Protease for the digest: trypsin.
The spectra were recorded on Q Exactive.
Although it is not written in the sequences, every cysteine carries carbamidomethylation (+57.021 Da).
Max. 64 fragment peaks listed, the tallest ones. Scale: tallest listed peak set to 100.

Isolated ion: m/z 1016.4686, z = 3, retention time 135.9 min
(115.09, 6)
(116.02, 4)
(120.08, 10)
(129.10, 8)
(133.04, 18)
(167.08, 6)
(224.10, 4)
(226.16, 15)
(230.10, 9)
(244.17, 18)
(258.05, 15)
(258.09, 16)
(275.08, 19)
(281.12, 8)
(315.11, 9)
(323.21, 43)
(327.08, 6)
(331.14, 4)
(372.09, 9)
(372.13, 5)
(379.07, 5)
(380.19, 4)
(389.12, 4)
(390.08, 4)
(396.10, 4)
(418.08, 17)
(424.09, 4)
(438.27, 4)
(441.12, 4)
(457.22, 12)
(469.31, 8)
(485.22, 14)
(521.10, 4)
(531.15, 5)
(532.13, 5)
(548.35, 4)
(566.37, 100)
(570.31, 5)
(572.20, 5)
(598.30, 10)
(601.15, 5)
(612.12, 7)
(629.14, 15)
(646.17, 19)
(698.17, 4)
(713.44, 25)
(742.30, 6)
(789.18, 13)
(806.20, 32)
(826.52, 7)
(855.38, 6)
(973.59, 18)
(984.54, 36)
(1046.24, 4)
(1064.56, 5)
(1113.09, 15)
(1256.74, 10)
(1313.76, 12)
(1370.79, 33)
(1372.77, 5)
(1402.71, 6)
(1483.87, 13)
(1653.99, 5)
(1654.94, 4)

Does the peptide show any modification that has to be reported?
No reportable modification.

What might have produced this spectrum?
{"CNCNNCPCPGCGLLGGPSVFIFPPKPK": "confident"}

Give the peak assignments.
120.08: imm(F)
129.10: y1-H2O
133.04: a1
226.16: y2-H2O
230.10: internal-CP-CO
244.17: y2
258.05: b2-NH3
258.09: internal-CP
275.08: b2
315.11: internal-CPG
323.21: internal-PPK
331.14: internal-CGL
372.13: internal-NCP
469.31: y4
485.22: internal-PGCGL
531.15: b4-H2O
532.13: b4-NH3
566.37: y5
572.20: internal-PCPGC
598.30: internal-PGCGLL
646.17: b5-NH3
713.44: y6
806.20: b6-NH3
826.52: y7
973.59: y8
984.54: y19^2
1064.56: y20^2
1113.09: y21^2
1256.74: y11
1313.76: y12
1370.79: y13
1483.87: y14
1653.99: y16

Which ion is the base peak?
m/z 566.37 is identified as y5, representing the last 5 residues (PPKPK), charge 1+.

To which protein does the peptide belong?
Ig-like domain-containing protein (A0A8I3P3U9), residues 245 to 271 (not unique: other genes encoding it, 6).

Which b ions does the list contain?
b2.